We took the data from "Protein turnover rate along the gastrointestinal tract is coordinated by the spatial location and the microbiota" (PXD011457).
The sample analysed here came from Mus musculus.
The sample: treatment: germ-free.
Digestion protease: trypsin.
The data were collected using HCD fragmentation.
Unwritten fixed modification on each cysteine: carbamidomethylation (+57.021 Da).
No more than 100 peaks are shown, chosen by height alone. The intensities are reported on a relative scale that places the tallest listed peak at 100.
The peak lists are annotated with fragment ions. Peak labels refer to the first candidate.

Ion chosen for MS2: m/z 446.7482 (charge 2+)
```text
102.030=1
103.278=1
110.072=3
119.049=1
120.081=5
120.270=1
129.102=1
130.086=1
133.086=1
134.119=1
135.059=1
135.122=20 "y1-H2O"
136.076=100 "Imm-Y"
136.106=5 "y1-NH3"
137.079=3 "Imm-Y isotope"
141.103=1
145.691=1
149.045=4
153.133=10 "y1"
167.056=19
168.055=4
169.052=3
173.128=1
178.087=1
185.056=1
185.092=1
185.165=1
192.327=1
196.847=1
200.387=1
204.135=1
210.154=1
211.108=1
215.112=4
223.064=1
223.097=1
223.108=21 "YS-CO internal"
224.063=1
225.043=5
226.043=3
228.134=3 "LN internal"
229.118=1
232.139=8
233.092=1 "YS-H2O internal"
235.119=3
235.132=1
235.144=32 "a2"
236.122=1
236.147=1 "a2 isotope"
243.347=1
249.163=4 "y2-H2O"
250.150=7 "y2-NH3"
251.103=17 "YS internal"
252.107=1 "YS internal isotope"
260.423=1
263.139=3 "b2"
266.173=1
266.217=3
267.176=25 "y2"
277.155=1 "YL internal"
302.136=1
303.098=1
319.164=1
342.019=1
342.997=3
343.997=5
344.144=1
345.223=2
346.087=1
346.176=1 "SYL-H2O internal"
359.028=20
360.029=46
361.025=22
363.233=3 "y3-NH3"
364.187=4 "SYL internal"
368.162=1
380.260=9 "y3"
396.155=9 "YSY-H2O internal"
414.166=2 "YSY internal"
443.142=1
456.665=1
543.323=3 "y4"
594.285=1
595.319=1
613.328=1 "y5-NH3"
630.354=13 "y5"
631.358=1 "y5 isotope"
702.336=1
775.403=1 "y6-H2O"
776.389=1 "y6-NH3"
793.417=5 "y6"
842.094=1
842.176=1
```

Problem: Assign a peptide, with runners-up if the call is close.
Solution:
1. VYSYLNK(+6.02): very high

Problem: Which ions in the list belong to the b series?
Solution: b2.

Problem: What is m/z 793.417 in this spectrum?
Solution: The ion y6 gives the peak at m/z 793.417; it corresponds to the last 6 residues (YSYLNK), charge 1+.